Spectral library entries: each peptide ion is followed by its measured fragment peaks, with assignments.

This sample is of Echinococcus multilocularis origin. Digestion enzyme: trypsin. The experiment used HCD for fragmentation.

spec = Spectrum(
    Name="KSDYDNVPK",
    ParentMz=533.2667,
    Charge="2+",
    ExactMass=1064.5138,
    moz=np.array([74.061, 84.045, 84.081, 86.097, 87.056, 101.071, 101.108, 102.055, 104.053, 110.072, 112.087, 113.072, 115.087, 116.071, 120.081, 129.066, 129.102, 130.086, 136.022, 136.076, 143.117, 147.113, 149.045, 157.133, 158.092, 159.076, 167.056, 171.113, 173.093, 175.119, 181.063, 199.072, 201.122, 216.325, 216.360, 216.383, 216.402, 217.136, 221.084, 225.043, 226.117, 226.155, 239.094, 240.134, 244.166, 252.155, 299.060, 302.637, 329.153, 417.219, 418.224, 420.174, 457.275, 508.167, 511.017, 516.220, 524.752, 574.294, 642.326, 775.373, 795.388, 819.403, 822.361, 937.425]),
    I=np.array([5, 14, 100, 24, 5, 4, 6, 10, 14, 18, 5, 4, 5, 4, 8, 4, 76, 10, 3, 10, 6, 19, 4, 5, 8, 4, 6, 4, 4, 22, 3, 3, 3, 6, 20, 12, 5, 8, 6, 8, 4, 16, 24, 3, 62, 7, 9, 11, 4, 6, 16, 3, 4, 5, 4, 4, 4, 4, 5, 4, 5, 6, 7, 9]),
    ion=["", "", "K-NH3 immonium", "", "N immonium", "", "a1+", "", "", "", "", "", "", "", "", "", "y1-H2O+", "y1-NH3+", "", "Y immonium", "", "y1+", "", "", "", "", "", "", "", "", "", "", "", "", "", "", "", "", "", "", "", "y2-H2O+", "", "", "y2+", "", "", "", "", "", "", "", "y4+", "", "", "", "parent-NH3++", "", "", "", "", "", "b7+", "y8+"]
)
Reliability: 0.99

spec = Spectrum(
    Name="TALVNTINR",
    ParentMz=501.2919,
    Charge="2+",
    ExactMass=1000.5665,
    moz=np.array([70.066, 72.082, 74.061, 84.045, 84.081, 86.097, 87.056, 88.040, 101.071, 102.056, 104.053, 110.072, 112.087, 114.092, 120.081, 129.102, 130.087, 131.082, 136.076, 141.066, 141.102, 145.097, 147.113, 155.082, 157.134, 158.092, 159.076, 159.113, 169.097, 169.133, 173.092, 173.128, 175.119, 185.165, 187.108, 197.129, 199.180, 200.139, 212.103, 213.160, 227.102, 227.176, 241.155, 246.182, 272.135, 286.177, 289.162, 302.647, 303.178, 402.244, 443.778, 489.267, 503.292, 599.331, 600.318, 602.354, 617.337, 689.375, 701.420, 716.404, 733.412, 774.372, 829.492, 832.484]),
    I=np.array([52, 61, 8, 11, 25, 100, 13, 6, 15, 5, 8, 20, 4, 6, 12, 41, 11, 6, 24, 4, 12, 30, 14, 4, 6, 7, 4, 45, 12, 12, 40, 7, 29, 26, 8, 7, 11, 4, 5, 7, 4, 5, 4, 5, 5, 14, 5, 7, 5, 6, 4, 4, 7, 4, 7, 5, 31, 5, 5, 23, 10, 6, 12, 4]),
    ion=["", "V immonium", "a1+", "", "", "L/I immonium", "N immonium", "", "", "", "", "", "R-NH3 immonium", "", "", "", "", "", "", "", "", "a2+", "", "b2-H2O+", "", "y1-NH3+", "", "", "", "", "b2+", "", "y1+", "internal LV-CO", "", "", "", "", "", "internal LV", "", "", "", "", "y2-NH3+", "b3+", "y2+", "", "", "y3+", "", "", "y4+", "y5-H2O+", "", "", "y5+", "", "", "y6+", "", "", "y7+", ""]
)
Reliability: 0.99

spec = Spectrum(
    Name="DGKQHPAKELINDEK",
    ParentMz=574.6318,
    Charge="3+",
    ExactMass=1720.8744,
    moz=np.array([129.102, 130.086, 136.076, 141.102, 147.113, 169.096, 175.119, 186.124, 200.139, 215.139, 215.806, 215.832, 221.102, 222.124, 230.077, 235.119, 240.134, 243.135, 248.115, 249.098, 258.144, 266.123, 276.155, 283.141, 297.190, 301.150, 302.659, 353.685, 391.180, 411.199, 412.187, 423.243, 429.207, 451.241, 487.248, 494.771, 505.223, 521.253, 530.287, 538.270, 539.292, 548.257, 549.242, 552.793, 556.310, 566.267, 578.811, 618.310, 638.337, 652.400, 662.305, 666.356, 702.378, 702.857, 713.381, 731.395, 734.354, 766.437, 842.419, 860.440, 881.469, 988.528, 1059.576, 1156.609]),
    I=np.array([100, 22, 5, 6, 29, 7, 5, 12, 6, 5, 7, 28, 7, 8, 10, 5, 11, 4, 6, 11, 45, 6, 29, 6, 8, 5, 18, 5, 10, 10, 6, 5, 10, 7, 6, 5, 18, 7, 4, 13, 6, 10, 9, 7, 17, 34, 18, 21, 7, 5, 7, 5, 5, 6, 5, 20, 12, 5, 8, 22, 7, 16, 7, 12]),
    ion=["y1-H2O+", "y1-NH3+", "", "internal PA-CO", "y1+", "internal PA", "", "internal GK", "internal AK", "internal EL-CO", "", "", "", "", "internal ND", "internal HP", "", "internal EL", "", "", "y2-H2O+", "internal QH", "y2+", "b3-H2O+", "internal PAK", "b3+", "", "", "y3+", "b4-H2O+", "b4-NH3+", "", "b4+", "internal GKQH", "b9-H2O++", "y8++", "y4+", "", "y9++", "a5+", "", "b5-H2O+", "b5-NH3+", "b10++", "", "b5+", "y10++", "y5+", "y11-H2O++", "internal PAKELI", "", "b12++", "", "y12-NH3++", "y6-H2O+", "y6+", "b7+", "", "y7-H2O+", "y7+", "", "y8+", "y9+", "y10+"]
)
Reliability: 0.99

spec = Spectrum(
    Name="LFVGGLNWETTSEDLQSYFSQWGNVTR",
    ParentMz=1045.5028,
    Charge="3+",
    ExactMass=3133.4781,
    moz=np.array([216.098, 217.081, 223.108, 228.134, 229.117, 233.165, 242.150, 251.102, 259.140, 261.160, 276.167, 283.145, 301.130, 302.641, 311.138, 332.109, 358.154, 360.231, 375.242, 433.155, 445.194, 446.274, 474.265, 488.287, 489.279, 528.250, 529.267, 534.206, 546.301, 559.366, 585.325, 587.353, 640.271, 663.241, 684.377, 701.402, 715.351, 732.380, 757.360, 758.340, 771.410, 775.354, 842.438, 843.416, 860.440, 870.460, 887.477, 930.445, 947.471, 999.488, 1016.513, 1076.513, 1077.504, 1094.538, 1100.548, 1117.554, 1257.602, 1259.594, 1327.616, 1344.634, 1455.661, 1472.694, 1474.683, 1549.719]),
    I=np.array([10, 7, 13, 8, 6, 33, 8, 9, 6, 45, 41, 8, 7, 10, 4, 17, 4, 7, 12, 10, 5, 5, 5, 5, 23, 5, 5, 9, 80, 8, 6, 11, 5, 5, 8, 8, 6, 78, 6, 5, 6, 5, 6, 10, 30, 7, 11, 11, 100, 7, 8, 5, 9, 87, 6, 5, 34, 7, 7, 49, 6, 14, 5, 8]),
    ion=["internal QS", "internal SE", "internal SY-CO", "internal LN", "internal DL", "a2+", "internal LQ", "internal SY", "y2-NH3+", "b2+", "y2+", "internal YF-CO", "internal NW", "", "internal YF", "internal SED", "internal WGN", "b3+", "", "internal TSED", "internal SEDL", "", "", "", "y4+", "", "", "", "y5+", "", "", "b6+", "", "", "b7-NH3+", "b7+", "y6-NH3+", "y6+", "", "", "", "", "", "y7-NH3+", "y7+", "", "b8+", "y8-NH3+", "y8+", "b9-NH3+", "b9+", "", "y9-NH3+", "y9+", "b10-NH3+", "", "y10+", "", "y11-NH3+", "y11+", "y12-NH3+", "y12+", "", "b14+"]
)
Reliability: 0.99

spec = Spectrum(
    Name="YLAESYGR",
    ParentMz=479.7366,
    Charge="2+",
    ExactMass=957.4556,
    moz=np.array([70.066, 72.082, 84.045, 84.081, 86.097, 87.056, 91.055, 102.055, 110.072, 112.087, 114.092, 115.087, 120.081, 125.108, 127.087, 129.102, 130.087, 136.076, 143.118, 147.113, 155.082, 155.118, 157.134, 158.093, 159.113, 159.127, 173.129, 175.119, 177.103, 183.113, 187.108, 201.123, 215.114, 216.553, 240.134, 249.160, 277.124, 277.154, 288.119, 302.662, 305.181, 310.176, 343.208, 349.171, 351.197, 365.147, 378.180, 395.202, 397.208, 409.246, 434.226, 436.220, 482.234, 604.336, 611.280, 664.316, 665.290, 682.315, 701.379, 758.413, 759.405, 773.380, 795.402, 845.434]),
    I=np.array([17, 15, 4, 12, 93, 5, 2, 2, 10, 3, 5, 3, 19, 3, 11, 22, 6, 100, 3, 11, 6, 4, 3, 4, 64, 4, 16, 12, 3, 3, 7, 9, 5, 17, 5, 47, 2, 13, 3, 7, 5, 7, 2, 2, 9, 5, 2, 2, 4, 2, 4, 4, 16, 11, 7, 3, 2, 44, 4, 9, 3, 10, 6, 8]),
    ion=["", "", "E-H2O immonium", "", "L/I immonium", "", "", "E immonium", "", "R-NH3 immonium", "", "", "", "", "", "", "", "Y immonium", "", "", "", "", "", "y1-NH3+", "", "", "", "y1+", "", "", "", "", "y2-NH3+", "", "", "a2+", "", "b2+", "internal AES", "", "", "", "", "", "", "", "y3-NH3+", "y3+", "", "", "", "", "y4+", "", "y5+", "", "y6-NH3+", "y6+", "", "", "", "", "y7+", ""]
)
Reliability: 0.99